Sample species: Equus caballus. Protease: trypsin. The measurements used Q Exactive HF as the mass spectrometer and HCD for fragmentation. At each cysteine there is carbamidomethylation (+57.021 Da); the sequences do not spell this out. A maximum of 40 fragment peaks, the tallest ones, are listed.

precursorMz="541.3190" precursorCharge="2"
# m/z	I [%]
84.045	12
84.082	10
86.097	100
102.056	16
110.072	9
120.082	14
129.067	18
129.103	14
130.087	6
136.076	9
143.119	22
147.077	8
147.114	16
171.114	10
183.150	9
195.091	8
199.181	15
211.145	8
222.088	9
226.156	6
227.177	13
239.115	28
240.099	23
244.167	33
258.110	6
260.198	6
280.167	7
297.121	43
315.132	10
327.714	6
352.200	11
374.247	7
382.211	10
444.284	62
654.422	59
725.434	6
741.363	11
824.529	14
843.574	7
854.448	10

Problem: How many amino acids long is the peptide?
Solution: It has 10 residues.

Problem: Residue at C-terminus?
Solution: That is lysine (K).

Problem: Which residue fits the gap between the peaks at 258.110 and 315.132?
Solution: Difference 57.022, in line with glycine (G) (residue mass 57.021).

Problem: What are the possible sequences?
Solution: EQGLPLPSIK
Est. probability: 0.99

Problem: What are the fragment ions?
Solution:
ion	m/z
y1	147.114
y2	260.198
y4	444.284
y6	654.422
y6(2+)	327.714
y8	824.529
b2	258.110
b3	315.132
y1-H2O	129.103
y1-NH3	130.087
b2-H2O	240.099
b3-H2O	297.121
a1	102.056
internal GL-CO	143.119
internal GL	171.114
internal LP-CO	183.150
internal LP	211.145
imm. E-H2O	84.045
imm. K-NH3	84.082
imm. L/I	86.097

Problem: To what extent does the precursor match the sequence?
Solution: Error +5.1 ppm vs. calculated m/z 541.3162.

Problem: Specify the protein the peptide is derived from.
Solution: Lipid-binding serum glycoprotein N-terminal domain-containing protein (LOC100069028, F7D7M7), residues 460 to 469.

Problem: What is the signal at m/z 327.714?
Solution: Ion: y6(2+). m/z: 327.714. Corresponds to the last 6 residues (PLPSIK), charge 2+.